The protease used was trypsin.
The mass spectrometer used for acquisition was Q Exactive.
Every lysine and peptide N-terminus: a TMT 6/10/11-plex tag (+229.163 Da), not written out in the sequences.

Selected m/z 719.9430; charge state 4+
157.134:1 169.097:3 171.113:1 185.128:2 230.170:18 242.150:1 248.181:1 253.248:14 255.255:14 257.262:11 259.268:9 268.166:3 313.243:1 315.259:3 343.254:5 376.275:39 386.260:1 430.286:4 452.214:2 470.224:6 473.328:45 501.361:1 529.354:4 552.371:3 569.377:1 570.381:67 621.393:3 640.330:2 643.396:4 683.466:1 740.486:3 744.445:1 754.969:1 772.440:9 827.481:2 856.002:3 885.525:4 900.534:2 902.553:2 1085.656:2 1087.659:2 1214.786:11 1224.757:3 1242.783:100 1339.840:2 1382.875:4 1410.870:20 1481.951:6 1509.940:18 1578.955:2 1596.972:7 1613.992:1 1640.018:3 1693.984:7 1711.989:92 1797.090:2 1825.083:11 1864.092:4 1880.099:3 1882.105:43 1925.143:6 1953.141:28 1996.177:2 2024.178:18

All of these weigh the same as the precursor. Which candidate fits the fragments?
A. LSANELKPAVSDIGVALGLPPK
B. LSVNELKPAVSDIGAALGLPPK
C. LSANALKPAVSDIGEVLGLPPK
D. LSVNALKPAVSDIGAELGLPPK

Candidate B: LSVNELKPAVSDIGAALGLPPK.

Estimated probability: 0.99
Fragment annotation:
157.134  int. AL-CO
169.097  int. PA
171.113  int. AV
185.128  int. AL
230.170  tag ion
242.150  int. IGA
268.166  int. PAV
315.259  a1
343.254  b1
376.275  y1
430.286  b2
470.224  int. PAVSD
473.328  y2
501.361  a3
529.354  b3
552.371  y3-H2O
570.381  y3
643.396  b4
683.466  y4
740.486  y5
744.445  a5
772.440  b5
885.525  b6
1214.786  a7
1242.783  b7
1339.840  b8
1382.875  a9
1410.870  b9
1481.951  a10
1509.940  b10
1578.955  b11-H2O
1596.972  b11
1693.984  b12-H2O
1711.989  b12
1797.090  a13
1825.083  b13
1864.092  b14-H2O
1882.105  b14
1925.143  a15
1953.141  b15
1996.177  a16
2024.178  b16